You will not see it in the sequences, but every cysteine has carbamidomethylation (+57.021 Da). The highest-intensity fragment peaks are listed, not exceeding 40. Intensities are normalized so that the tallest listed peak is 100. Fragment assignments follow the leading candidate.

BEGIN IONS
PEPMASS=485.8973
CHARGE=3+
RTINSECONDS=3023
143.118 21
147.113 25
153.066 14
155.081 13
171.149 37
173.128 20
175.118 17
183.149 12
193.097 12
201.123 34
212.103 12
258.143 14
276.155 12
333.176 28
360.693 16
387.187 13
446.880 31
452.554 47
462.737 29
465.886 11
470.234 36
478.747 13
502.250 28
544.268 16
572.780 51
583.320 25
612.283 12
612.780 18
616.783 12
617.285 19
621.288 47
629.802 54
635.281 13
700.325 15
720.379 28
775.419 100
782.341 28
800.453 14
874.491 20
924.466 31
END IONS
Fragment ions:
y1 147.113
y2 276.155
y3 333.176
y4 470.234
y5 583.320
y6 720.379
y6++ 360.693
y8 924.466
y8++ 462.737
y9++ 544.268
y10++ 572.780
y11++ 629.802
y12+++ 452.554
y2-H2O 258.143
y11-NH3++ 621.288
int PN 212.103
Likeliest peptide: (carb)-GPNGYGFHLHGEK, 0.99
Chemical formula: C65H90N20O19 | Calculated mass: 1454.6691 Da | Mass error: +0.7 ppm | Backbone bonds with an ion: 11 of 12 | Stretches of unproven order: G6-F7

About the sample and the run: Species sampled: Homo sapiens. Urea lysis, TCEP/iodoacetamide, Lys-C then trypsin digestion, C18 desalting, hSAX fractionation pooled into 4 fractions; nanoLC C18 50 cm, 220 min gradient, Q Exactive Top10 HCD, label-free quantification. Experimental condition: strain: NB4; material: cells; medium: RPMI-1640; method: label-free nanoLC-MS/MS, Q Exactive, Top10 HCD. enzyme=trypsin. Fragment ions were generated by HCD.